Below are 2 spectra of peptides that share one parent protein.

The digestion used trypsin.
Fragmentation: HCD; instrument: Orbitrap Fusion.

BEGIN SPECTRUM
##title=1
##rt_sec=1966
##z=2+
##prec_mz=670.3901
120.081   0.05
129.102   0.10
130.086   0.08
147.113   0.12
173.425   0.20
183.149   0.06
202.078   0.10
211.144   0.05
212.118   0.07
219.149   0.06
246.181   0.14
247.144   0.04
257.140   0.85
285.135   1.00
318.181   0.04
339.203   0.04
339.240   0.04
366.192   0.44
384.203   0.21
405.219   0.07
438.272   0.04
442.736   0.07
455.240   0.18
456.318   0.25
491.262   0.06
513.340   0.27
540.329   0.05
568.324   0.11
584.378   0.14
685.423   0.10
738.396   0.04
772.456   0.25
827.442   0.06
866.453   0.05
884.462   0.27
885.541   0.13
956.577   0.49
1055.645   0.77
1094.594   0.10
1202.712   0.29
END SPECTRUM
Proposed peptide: HFVALSTAGPLVK
Certainty: very high, 99%
Peak assignments: 120.081: imm. F; 129.102: y1-H2O; 130.086: y1-NH3; 147.113: y1; 183.149: int. PL-CO; 211.144: int. PL; 219.149: int. FV-CO; 246.181: y2; 247.144: int. FV; 257.140: a2; 285.135: b2; 318.181: int. FVA; 339.203: int. AGPL; 366.192: b3-H2O; 384.203: b3; 405.219: b8-H2O++; 442.736: b9++; 455.240: b4; 456.318: y4; 491.262: b10++; 513.340: y5; 540.329: a5; 568.324: b5; 584.378: y6; 685.423: y7; 738.396: b7-H2O; 772.456: y8; 827.442: b8; 866.453: b9-H2O; 884.462: b9; 885.541: y9; 956.577: y10; 1055.645: y11; 1094.594: b11; 1202.712: y12

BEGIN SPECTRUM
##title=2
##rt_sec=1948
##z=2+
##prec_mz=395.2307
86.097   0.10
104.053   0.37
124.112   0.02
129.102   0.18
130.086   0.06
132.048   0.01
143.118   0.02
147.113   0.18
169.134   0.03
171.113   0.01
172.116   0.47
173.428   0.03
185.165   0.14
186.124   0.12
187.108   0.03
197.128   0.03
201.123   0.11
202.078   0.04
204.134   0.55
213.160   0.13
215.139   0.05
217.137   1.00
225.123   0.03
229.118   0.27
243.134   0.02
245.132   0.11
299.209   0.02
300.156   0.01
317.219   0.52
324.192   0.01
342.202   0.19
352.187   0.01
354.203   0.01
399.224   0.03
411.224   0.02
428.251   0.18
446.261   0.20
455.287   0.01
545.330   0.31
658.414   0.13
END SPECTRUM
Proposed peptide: MLVELGK
Certainty: very high, 99%
Peak assignments: 86.097: imm. L/I; 104.053: imm. M; 129.102: y1-H2O; 130.086: y1-NH3; 143.118: int. LG-CO; 147.113: y1; 171.113: int. LG; 185.165: int. LV-CO; 186.124: y2-H2O; 187.108: y2-NH3; 201.123: int. VE-CO; 204.134: y2; 213.160: int. LV; 215.139: int. EL-CO; 217.137: a2; 225.123: int. EL-H2O; 229.118: int. VE; 243.134: int. EL; 245.132: b2; 299.209: y3-H2O; 300.156: int. ELG; 317.219: y3; 324.192: int. LVE-H2O; 342.202: int. LVE; 399.224: int. VELG; 428.251: y4-H2O; 446.261: y4; 455.287: int. LVEL; 545.330: y5; 658.414: y6

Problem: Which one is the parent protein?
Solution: Glucose-6-phosphate isomerase (LOC106587569, A0A1S3PV75, Salmo salar).

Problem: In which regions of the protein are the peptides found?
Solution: MLVELGK (66-72), HFVALSTAGPLVK (241-253).

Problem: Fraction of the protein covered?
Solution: The covered part amounts to 20 of 553 residues (4%).